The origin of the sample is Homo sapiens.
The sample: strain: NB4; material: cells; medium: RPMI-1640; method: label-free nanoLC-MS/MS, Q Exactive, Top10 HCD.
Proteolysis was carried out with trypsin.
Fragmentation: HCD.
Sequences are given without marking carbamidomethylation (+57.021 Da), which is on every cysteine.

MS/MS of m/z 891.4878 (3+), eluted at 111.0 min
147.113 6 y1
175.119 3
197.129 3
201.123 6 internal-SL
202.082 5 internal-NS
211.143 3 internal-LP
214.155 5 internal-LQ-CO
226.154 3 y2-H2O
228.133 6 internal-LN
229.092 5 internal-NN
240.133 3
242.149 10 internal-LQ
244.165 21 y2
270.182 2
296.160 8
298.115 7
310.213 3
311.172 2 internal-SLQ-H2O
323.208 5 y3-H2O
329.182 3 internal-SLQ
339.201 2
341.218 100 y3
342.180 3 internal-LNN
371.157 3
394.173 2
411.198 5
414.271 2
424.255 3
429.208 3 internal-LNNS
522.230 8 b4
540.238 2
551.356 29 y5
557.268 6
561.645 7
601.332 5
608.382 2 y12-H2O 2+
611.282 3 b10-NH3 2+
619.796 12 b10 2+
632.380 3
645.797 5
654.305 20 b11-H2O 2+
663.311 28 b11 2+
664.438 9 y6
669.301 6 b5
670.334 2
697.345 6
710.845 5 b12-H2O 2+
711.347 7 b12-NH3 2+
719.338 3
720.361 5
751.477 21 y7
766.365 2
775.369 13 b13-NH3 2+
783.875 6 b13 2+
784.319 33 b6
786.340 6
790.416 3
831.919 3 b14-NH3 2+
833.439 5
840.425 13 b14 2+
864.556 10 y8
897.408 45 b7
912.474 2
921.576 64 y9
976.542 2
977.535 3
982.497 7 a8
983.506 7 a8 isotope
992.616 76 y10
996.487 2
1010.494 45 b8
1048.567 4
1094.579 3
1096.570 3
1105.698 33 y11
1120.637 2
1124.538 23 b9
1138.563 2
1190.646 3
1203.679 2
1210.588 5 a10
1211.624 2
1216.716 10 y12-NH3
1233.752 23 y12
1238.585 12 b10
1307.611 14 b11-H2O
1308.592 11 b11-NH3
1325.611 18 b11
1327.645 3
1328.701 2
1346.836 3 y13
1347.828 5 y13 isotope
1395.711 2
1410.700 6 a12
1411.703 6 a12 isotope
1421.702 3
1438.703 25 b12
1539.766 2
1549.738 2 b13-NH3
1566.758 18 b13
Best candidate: RYSDFDLLNNSLQIAGLSLPLPPK with an M+1 precursor [0.90]
Modifications: none; Elemental formula: C122H195N31O36; Theoretical neutral mass: 2670.4381 Da; Cleavages seen: 19 of 23; Organism: Homo sapiens; Neutral mass: 2671.442 Da (M+1 peak)